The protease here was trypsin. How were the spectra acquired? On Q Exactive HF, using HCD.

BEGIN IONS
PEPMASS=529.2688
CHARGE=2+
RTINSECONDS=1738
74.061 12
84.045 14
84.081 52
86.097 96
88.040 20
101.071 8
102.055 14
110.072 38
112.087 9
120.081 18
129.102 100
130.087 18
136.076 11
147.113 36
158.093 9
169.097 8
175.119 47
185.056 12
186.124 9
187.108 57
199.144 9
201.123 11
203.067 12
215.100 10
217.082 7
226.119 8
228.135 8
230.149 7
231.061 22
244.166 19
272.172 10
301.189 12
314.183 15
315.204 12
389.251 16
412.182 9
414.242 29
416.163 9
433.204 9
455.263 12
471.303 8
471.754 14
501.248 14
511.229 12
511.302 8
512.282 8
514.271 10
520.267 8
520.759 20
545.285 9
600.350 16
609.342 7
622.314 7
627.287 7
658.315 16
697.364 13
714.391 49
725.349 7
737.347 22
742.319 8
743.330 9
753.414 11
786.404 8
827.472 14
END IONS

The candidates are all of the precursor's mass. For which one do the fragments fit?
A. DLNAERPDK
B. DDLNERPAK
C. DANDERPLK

B, which is DDLNERPAK.

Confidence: 99%
Fragment assignments: 129.102 y1-H2O; 86.097 imm L/I; 84.081 imm K-NH3; 714.391 y6; 147.113 y1; 414.242 y7++; 231.061 b2; 520.759 p-NH3++; 88.040 a1; 130.087 y1-NH3; 600.350 y5; 102.055 imm E; 84.045 imm E-H2O; 471.754 y8++; 827.472 y7; 697.364 y6-NH3; 203.067 a2; 315.204 y3; 201.123 y2-NH3; 743.330 b6; 412.182 b7-NH3++; 112.087 imm R-NH3; 520.267 p-H2O++; 471.303 y4